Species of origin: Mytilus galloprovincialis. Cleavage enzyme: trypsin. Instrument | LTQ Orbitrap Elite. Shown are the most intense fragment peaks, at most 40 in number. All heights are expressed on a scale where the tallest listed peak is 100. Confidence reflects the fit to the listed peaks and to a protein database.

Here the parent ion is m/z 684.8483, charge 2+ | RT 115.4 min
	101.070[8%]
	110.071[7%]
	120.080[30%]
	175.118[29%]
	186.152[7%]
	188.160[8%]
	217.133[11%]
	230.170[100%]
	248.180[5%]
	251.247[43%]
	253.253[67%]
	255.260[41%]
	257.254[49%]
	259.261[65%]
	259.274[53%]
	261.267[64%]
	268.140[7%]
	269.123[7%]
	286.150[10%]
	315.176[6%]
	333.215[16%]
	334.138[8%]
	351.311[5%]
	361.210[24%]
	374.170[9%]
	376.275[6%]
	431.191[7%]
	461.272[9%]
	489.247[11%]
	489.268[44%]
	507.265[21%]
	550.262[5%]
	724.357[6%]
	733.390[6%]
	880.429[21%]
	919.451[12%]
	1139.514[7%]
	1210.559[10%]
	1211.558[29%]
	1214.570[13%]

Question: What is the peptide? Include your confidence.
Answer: [TMT6plex]-MQPFEGFQR
Estimated confidence: 99%

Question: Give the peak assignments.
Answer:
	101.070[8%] [Imm-Q]
	110.071[7%] [unassigned]
	120.080[30%] [Imm-F]
	175.118[29%] [y1]
	186.152[7%] [unassigned]
	188.160[8%] [unassigned]
	217.133[11%] [unassigned]
	230.170[100%] [intact tag]
	248.180[5%] [unassigned]
	251.247[43%] [unassigned]
	253.253[67%] [unassigned]
	255.260[41%] [unassigned]
	257.254[49%] [unassigned]
	259.261[65%] [unassigned]
	259.274[53%] [unassigned]
	261.267[64%] [unassigned]
	268.140[7%] [unassigned]
	269.123[7%] [unassigned]
	286.150[10%] [y2-NH3]
	315.176[6%] [unassigned]
	333.215[16%] [a1]
	334.138[8%] [int. FEG]
	351.311[5%] [unassigned]
	361.210[24%] [b1]
	374.170[9%] [int. PFE]
	376.275[6%] [unassigned]
	431.191[7%] [int. PFEG]
	461.272[9%] [a2]
	489.247[11%] [unassigned]
	489.268[44%] [b2]
	507.265[21%] [y4]
	550.262[5%] [unassigned]
	724.357[6%] [unassigned]
	733.390[6%] [b4]
	880.429[21%] [y7]
	919.451[12%] [b6]
	1139.514[7%] [unassigned]
	1210.559[10%] [unassigned]
	1211.558[29%] [unassigned]
	1214.570[13%] [unassigned]